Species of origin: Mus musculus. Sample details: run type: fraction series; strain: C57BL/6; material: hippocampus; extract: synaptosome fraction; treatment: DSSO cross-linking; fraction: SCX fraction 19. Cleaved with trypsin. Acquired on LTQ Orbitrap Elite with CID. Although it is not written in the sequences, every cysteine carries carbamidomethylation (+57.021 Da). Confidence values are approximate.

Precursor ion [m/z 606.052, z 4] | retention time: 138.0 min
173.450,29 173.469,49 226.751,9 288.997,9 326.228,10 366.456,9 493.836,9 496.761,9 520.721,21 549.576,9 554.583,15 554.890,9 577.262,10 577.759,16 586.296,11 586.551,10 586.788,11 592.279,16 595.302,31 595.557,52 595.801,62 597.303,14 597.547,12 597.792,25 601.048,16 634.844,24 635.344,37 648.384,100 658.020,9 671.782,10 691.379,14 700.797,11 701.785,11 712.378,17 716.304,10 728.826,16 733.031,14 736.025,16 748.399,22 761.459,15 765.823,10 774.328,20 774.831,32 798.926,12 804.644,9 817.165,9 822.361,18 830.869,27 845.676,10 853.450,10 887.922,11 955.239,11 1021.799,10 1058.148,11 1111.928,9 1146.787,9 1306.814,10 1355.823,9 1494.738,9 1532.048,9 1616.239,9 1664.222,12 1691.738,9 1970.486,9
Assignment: none found
Precursor neutral mass: 2420.179 Da